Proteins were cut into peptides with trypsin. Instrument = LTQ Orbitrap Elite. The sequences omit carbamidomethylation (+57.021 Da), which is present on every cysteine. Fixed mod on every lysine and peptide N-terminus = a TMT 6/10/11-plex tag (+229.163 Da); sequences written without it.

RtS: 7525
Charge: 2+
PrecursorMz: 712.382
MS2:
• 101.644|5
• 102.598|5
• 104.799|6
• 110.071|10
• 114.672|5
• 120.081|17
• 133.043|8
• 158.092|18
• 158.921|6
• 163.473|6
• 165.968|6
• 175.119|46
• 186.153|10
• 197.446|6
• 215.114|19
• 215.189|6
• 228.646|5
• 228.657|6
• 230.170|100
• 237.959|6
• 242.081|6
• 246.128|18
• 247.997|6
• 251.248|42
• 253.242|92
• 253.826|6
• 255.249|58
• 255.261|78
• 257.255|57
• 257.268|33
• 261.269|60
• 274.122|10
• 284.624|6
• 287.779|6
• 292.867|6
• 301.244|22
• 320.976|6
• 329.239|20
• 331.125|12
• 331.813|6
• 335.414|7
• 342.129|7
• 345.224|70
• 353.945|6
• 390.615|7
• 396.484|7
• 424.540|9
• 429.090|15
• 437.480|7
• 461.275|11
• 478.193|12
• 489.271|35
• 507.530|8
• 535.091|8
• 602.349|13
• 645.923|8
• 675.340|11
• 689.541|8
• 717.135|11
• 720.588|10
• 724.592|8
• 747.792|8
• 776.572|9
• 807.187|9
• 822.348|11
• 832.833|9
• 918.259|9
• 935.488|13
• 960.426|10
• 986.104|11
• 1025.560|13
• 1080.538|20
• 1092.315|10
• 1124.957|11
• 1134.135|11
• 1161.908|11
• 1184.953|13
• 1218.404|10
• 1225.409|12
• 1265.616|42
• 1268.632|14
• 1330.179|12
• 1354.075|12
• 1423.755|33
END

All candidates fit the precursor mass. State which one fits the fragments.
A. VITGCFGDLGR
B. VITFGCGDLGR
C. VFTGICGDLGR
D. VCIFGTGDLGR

D. Totals of matched b and y ions: 3 for A, 3 for B, 3 for C and 7 for D.

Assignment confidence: 98%
Peak identities: imm. F at 120.08; imm. C(cam) at 133.04; y1-NH3 at 158.09; y1 at 175.12; y2-NH3 at 215.11; cleaved tag at 230.17; a1 at 301.24; b1 at 329.24; internal GTGD at 331.13; y3 at 345.22; a2 at 461.28; b2 at 489.27; b3 at 602.35; y7 at 675.34; y9 at 935.49; precursor at 1423.76